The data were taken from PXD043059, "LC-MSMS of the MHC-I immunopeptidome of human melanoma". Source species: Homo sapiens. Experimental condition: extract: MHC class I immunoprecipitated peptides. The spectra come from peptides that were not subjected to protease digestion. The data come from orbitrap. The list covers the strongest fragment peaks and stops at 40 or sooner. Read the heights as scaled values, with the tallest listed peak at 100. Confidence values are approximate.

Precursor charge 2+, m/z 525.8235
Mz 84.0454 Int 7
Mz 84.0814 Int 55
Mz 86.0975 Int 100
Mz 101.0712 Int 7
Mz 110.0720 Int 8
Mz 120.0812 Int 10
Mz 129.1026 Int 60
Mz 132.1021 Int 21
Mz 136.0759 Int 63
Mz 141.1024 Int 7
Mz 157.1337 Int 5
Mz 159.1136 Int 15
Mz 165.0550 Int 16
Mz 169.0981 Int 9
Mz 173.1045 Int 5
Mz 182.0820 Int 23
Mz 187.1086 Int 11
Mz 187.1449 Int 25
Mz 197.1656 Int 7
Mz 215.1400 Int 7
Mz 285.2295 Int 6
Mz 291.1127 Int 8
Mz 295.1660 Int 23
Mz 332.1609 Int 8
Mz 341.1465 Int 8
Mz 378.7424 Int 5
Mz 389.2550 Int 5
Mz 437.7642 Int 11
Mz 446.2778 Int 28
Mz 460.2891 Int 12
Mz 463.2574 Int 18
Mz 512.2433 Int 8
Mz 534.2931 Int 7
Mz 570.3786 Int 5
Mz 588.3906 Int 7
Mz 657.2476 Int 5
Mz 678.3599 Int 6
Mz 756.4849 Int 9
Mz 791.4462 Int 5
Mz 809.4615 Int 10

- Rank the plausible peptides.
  {"KLFKAPAYI": "99%"}

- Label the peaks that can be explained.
  86.10 = imm L/I | 136.08 = imm Y | 84.08 = imm K-NH3 | 295.17 = y2 | 132.10 = y1 | 463.26 = y4 | 120.08 = imm F | 809.46 = y7 | 756.48 = b7 | 169.10 = int AP | 332.16 = int PAY | 534.29 = y5 | 141.10 = int AP-CO | 588.39 = b5 | 378.74 = b7^2+ | 570.38 = b5-H2O | 389.26 = b3